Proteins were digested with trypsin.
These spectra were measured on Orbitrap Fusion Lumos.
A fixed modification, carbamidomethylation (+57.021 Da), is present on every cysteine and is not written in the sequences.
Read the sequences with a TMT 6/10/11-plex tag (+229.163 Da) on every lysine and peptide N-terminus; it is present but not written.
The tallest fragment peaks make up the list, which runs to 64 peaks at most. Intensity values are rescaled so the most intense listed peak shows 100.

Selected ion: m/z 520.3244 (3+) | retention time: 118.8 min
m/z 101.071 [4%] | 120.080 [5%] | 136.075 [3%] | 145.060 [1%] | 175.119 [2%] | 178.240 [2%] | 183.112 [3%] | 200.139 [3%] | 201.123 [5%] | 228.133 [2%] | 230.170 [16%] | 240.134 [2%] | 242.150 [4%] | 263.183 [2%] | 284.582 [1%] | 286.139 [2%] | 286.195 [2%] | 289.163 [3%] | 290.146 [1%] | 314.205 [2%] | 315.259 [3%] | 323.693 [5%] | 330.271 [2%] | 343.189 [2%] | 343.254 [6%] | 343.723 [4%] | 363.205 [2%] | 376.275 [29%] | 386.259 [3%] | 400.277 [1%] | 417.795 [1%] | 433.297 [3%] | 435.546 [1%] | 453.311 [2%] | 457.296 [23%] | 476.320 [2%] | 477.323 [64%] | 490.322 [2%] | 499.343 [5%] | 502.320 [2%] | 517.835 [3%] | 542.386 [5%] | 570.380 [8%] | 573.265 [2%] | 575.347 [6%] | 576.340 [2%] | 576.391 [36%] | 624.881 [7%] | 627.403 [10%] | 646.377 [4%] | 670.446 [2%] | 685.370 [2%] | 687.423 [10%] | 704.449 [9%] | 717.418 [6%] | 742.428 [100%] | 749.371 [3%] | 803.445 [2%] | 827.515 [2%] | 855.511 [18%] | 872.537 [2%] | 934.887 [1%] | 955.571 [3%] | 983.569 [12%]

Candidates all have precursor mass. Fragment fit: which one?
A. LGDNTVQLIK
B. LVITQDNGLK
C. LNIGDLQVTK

Final answer: C, LNIGDLQVTK.

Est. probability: 0.99
Marked peaks:
- immonium Q, 101.071
- int. VT-H2O, 183.112
- int. NI-CO, 200.139
- int. VT, 201.123
- int. NI, 228.133
- tag ion, 230.170
- int. LQ, 242.150
- int. IGD, 286.139
- a1, 315.259
- b1, 343.254
- y4-H2O++, 343.723
- y1, 376.275
- b2, 457.296
- y2, 477.323
- a3, 542.386
- b3, 570.380
- y3, 576.391
- b4, 627.403
- y4-NH3, 687.423
- y4, 704.449
- b5, 742.428
- a6, 827.515
- b6, 855.511
- a7, 955.571
- b7, 983.569